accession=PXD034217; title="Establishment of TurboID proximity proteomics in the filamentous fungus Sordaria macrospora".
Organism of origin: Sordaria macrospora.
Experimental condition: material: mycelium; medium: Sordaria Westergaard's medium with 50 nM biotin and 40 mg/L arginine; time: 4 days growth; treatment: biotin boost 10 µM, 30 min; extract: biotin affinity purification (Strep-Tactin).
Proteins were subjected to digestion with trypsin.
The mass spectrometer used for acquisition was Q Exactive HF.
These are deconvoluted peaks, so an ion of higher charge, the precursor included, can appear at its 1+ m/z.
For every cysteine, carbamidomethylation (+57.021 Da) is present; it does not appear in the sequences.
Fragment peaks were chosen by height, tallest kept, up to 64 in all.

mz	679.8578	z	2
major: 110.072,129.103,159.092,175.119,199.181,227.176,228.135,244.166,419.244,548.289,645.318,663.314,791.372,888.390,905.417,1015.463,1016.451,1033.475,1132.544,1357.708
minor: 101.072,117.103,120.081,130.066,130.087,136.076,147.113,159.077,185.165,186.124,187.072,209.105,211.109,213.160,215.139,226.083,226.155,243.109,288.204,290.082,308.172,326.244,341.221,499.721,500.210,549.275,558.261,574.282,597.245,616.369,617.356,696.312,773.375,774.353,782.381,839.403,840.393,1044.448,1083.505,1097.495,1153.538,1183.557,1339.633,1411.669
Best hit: LLVQNQDEMIR (0.99)
Modified residues: none; Chemical formula: C57H99N17O19S; From protein: ADP/ATP translocase (SMACR_08176, A0A8S8ZKH8); Precursor neutral mass: 1357.701 Da; Order taken from the database: none
Peaks accounted for:
* 175.119 = y1
* 288.204 = y2
* 419.244 = y3
* 548.289 = y4
* 663.314 = y5
* 791.372 = y6
* 905.417 = y7
* 1033.475 = y8
* 1132.544 = y9
* 227.176 = b2
* 326.244 = b3
* 774.353 = y6-NH3
* 888.390 = y7-NH3
* 1015.463 = y8-H2O
* 1016.451 = y8-NH3
* 558.261 = y9-NH3^2
* 199.181 = a2
* 185.165 = int. LV-CO
* 213.160 = int. LV
* 228.135 = int. VQ
* 243.109 = int. QN
* 341.221 = int. LVQ
* 101.072 = immonium Q